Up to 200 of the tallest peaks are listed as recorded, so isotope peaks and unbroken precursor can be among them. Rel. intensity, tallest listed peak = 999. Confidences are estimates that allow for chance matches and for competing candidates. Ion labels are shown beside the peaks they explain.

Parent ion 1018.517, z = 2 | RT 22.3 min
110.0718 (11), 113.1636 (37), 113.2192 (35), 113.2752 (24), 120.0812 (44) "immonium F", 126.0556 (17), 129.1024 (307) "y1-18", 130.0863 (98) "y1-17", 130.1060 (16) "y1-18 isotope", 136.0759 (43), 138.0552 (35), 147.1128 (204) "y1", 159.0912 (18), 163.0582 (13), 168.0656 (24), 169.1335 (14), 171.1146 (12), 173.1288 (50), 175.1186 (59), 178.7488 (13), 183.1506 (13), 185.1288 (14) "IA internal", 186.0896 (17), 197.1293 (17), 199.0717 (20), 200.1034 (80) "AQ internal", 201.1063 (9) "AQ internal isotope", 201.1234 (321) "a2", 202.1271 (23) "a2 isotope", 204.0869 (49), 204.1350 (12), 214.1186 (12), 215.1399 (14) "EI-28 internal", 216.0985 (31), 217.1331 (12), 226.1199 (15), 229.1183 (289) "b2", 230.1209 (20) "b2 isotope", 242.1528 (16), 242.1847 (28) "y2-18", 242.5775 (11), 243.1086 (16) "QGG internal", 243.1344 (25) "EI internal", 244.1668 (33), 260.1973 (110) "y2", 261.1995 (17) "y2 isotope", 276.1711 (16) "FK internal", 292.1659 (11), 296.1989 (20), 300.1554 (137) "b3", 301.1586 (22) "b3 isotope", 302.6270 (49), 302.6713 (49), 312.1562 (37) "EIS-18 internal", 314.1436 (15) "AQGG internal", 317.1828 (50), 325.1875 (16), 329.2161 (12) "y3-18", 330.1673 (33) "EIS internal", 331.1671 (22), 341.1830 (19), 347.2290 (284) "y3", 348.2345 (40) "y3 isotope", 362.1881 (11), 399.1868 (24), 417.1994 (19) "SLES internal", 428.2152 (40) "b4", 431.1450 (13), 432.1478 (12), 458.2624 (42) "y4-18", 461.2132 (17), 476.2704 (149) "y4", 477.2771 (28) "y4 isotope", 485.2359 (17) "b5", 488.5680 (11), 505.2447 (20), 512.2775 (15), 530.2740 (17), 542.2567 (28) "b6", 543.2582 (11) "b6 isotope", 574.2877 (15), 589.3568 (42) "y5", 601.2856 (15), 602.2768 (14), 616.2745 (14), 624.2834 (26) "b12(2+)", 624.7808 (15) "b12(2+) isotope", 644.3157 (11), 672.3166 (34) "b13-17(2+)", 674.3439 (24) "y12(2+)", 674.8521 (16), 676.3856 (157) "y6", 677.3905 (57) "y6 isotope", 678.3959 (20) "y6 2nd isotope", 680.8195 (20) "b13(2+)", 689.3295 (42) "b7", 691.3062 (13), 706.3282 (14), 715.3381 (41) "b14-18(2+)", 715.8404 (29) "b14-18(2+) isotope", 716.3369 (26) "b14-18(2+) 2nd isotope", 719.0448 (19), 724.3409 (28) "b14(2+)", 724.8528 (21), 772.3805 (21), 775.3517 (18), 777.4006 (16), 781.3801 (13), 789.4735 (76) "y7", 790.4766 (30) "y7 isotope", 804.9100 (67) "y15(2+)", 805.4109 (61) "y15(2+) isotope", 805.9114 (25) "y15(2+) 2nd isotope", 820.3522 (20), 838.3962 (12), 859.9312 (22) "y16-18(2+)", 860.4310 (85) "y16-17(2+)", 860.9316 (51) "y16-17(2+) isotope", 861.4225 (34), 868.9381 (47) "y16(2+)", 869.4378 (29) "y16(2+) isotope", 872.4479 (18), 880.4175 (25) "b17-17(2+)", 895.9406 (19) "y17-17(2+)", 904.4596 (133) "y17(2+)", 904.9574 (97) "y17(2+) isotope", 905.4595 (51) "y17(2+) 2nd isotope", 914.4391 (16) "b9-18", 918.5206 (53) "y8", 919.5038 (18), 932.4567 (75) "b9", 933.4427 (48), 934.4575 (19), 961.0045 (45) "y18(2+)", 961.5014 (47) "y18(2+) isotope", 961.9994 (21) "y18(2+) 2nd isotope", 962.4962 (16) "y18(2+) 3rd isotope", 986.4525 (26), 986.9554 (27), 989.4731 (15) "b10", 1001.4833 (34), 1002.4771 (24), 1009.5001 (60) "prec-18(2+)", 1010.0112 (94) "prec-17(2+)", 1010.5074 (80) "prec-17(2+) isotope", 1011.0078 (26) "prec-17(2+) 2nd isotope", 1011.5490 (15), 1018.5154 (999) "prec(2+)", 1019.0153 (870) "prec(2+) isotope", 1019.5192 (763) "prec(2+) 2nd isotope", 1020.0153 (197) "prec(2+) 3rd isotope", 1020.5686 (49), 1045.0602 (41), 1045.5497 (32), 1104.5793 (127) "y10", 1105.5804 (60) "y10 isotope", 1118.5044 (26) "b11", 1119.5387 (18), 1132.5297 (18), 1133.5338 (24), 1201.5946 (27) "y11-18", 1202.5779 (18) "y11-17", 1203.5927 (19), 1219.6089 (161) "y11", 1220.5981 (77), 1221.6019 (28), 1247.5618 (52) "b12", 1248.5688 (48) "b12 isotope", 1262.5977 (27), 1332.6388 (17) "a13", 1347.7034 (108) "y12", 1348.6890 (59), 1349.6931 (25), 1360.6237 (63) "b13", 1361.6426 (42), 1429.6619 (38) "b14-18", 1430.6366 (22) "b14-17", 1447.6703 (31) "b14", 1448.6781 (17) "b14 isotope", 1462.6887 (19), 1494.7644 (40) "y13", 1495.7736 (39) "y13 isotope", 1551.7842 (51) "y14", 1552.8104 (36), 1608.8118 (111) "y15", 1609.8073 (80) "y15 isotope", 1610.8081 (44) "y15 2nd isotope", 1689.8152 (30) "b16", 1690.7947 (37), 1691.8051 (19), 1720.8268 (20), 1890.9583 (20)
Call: DIAQGGFKDGEEISLESLK
Chance of being right: 0.99
Modifications: none | Share of listed intensity explained: 80% | Bonds covered: 18 of 18 | Observed mass: 2035.019 Da | Residues whose order the peaks leave open: none

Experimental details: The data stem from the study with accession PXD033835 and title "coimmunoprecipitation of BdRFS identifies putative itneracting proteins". The sample is from Brachypodium distachyon. Recorded for this sample: material: leaf; health: healthy; extract: co-immunoprecipitation eluate, in-gel trypsin digest. Proteins were cut into peptides with trypsin. The instrument in this experiment was Q Exactive HF; ions were fragmented by HCD.